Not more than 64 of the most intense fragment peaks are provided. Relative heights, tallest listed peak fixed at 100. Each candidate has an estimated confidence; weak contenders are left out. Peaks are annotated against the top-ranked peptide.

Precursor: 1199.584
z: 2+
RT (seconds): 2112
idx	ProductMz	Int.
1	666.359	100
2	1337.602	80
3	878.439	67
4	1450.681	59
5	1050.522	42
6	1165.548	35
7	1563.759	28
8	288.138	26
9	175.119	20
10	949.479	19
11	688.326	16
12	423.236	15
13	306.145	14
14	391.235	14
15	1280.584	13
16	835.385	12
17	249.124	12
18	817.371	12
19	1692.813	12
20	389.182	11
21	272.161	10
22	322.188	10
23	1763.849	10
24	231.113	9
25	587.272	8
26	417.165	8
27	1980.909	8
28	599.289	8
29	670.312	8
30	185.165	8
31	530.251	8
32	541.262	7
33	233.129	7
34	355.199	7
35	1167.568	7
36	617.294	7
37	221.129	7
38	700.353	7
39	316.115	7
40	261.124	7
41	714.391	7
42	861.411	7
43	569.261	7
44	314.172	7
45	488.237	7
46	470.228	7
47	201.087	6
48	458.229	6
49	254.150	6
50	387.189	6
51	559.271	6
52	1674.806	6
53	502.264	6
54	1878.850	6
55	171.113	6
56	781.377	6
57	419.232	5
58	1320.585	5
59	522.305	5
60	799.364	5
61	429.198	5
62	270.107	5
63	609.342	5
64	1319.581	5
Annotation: {"y1 +R": 175.119, "y2 +F": 322.188, "y3 +T": 423.236, "y4 +V": 522.305, "y5 +S": 609.342, "y6 +G": 666.359, "y8 +PD": 878.439, "y9 +A": 949.479, "y10 +T": 1050.522, "y11 +D": 1165.548, "y12 +D": 1280.584, "y13 +G": 1337.602, "y14 +L": 1450.681, "y15 +I": 1563.759, "y16 +E": 1692.813, "y17 +A": 1763.849, "b2 +FT": 249.124, "b3 +G": 306.145, "b4 +L": 419.232, "b8": 835.385, "y8-17": 861.411, "y13-18": 1319.581, "y16-18": 1674.806, "b2-18": 231.113, "b3-18": 288.138, "b5-18": 502.264, "b6-18": 617.294, "b7-18": 688.326, "b8-18": 817.371, "a2": 221.129, "a4": 391.235, "GL internal": 171.113, "AE internal": 201.087, "TGL-18 internal": 254.150, "PDG internal": 270.107, "TGL internal": 272.161, "AEI internal": 314.172, "DAE internal": 316.115, "GLTD internal": 387.189, "TDAE internal": 417.165, "DAEI internal": 429.198, "y13-18 iso1": 1320.585}
Peptide: FTGLTDAEILGDDTAPDGSVTFR, probability 99%
Molecular formula: C104H160N26O39
Monoisotopic mass: 2397.1336 Da
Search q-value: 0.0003
Protein: Putative General secretion pathway protein D (NITMOv2_3369, A0A0K2GFN2)
Taxon: Nitrospira moscoviensis
Measured neutral mass: 2397.153 Da
Residues the ladder does not order: F1-T2, T5-D6, P16-D17

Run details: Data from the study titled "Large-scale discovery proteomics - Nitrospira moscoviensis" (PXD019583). Material from Nitrospira moscoviensis was analysed. The protein sample was treated with trypsin for digestion. Analysis was carried out on Q Exactive.